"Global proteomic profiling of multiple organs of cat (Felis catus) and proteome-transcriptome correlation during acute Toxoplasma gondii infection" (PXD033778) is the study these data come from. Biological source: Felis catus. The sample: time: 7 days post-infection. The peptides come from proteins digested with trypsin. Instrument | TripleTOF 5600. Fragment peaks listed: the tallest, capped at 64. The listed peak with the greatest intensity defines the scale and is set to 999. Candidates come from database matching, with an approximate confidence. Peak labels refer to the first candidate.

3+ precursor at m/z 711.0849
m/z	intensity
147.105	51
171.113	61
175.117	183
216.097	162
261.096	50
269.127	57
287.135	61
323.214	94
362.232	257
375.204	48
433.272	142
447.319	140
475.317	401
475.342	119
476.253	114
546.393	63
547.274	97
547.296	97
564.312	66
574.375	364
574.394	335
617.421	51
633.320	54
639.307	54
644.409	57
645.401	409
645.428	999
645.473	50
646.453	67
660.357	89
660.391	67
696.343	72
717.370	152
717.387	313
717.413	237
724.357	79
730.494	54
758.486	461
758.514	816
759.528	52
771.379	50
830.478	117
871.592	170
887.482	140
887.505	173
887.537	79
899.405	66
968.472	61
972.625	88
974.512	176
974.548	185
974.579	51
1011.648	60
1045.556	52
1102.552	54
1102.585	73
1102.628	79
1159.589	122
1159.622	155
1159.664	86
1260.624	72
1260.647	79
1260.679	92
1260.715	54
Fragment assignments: 171.113 = int. VA, 175.117 = y1, 216.097 = int. TGG, 287.135 = y2-NH3, 362.232 = b1, 375.204 = y3, 447.319 = a2, 475.317 = b2, 476.253 = y4, 546.393 = a3, 547.274 = y5, 574.394 = b3, 645.428 = b4, 660.357 = y6, 717.387 = y7, 758.514 = b5, 830.478 = y8, 871.592 = b6, 887.505 = y9, 972.625 = b7, 974.512 = y10, 1011.648 = b8-H2O, 1045.556 = y11, 1102.585 = y12, 1159.622 = y13, 1260.647 = y14
Proposed sequence: (+304.21)-GLVALITGGASGLGLATAER
Confidence: 0.99
Modified residues: an iTRAQ 8-plex tag on the N-terminus | Precursor error: +0.6 ppm | Intensity explained: 56% | Cleavages seen: 18 of 19 | Observed mass: 2130.233 Da | Order not shown by the fragments: A18-E19